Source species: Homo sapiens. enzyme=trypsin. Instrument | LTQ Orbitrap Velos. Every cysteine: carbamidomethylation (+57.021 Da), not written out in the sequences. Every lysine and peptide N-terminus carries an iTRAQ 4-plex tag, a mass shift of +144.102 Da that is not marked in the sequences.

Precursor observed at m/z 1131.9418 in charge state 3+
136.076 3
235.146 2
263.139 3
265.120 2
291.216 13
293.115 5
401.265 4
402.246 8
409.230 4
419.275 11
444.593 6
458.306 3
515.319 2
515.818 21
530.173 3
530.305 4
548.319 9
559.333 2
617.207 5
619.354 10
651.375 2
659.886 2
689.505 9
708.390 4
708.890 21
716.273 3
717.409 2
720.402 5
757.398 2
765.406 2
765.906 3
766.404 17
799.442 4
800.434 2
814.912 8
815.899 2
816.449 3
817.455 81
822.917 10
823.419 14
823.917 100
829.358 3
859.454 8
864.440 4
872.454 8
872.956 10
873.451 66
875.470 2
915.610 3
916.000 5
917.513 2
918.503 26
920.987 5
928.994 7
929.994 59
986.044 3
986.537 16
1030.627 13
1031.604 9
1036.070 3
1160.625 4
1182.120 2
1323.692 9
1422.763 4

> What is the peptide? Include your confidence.
KKPEDSPSDDDVLIVYELTPTAEQK
Assignment confidence: confident

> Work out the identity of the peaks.
136.076: imm Y | 235.146: int. VY-28 | 263.139: int. VY | 265.120: int. YE-28 | 291.216: y1 | 293.115: int. YE | 401.265: y2-18 | 402.246: y2-17 | 409.230: y6(2+) | 419.275: y2 | 458.306: b4(2+) | 515.818: b5(2+) | 530.173: int. PSDDD | 530.305: y3-18 | 548.319: y3 | 559.333: b6(2+) | 619.354: y4 | 651.375: b8(2+) | 689.505: b2 | 708.890: b9(2+) | 720.402: y5 | 757.398: b10-18(2+) | 766.404: b10(2+) | 799.442: y6-18 | 800.434: y6-17 | 814.912: b11-18(2+) | 816.449: y13-17(2+) | 817.455: y6 | 823.917: b11(2+) | 864.440: b12-18(2+) | 873.451: b12(2+) | 918.503: y7 | 920.987: b13-18(2+) | 929.994: b13(2+) | 986.537: b14(2+) | 1030.627: b5 | 1036.070: b15(2+) | 1160.625: y9 | 1182.120: b17(2+) | 1323.692: y10 | 1422.763: y11

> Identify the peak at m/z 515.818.
The ion observed at m/z 515.818 is b5(2+). It represents the first 5 residues (KKPED), charge 2+.

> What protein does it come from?
E3 SUMO-protein ligase RanBP2 (RANBP2, P49792), residues 2621 to 2645.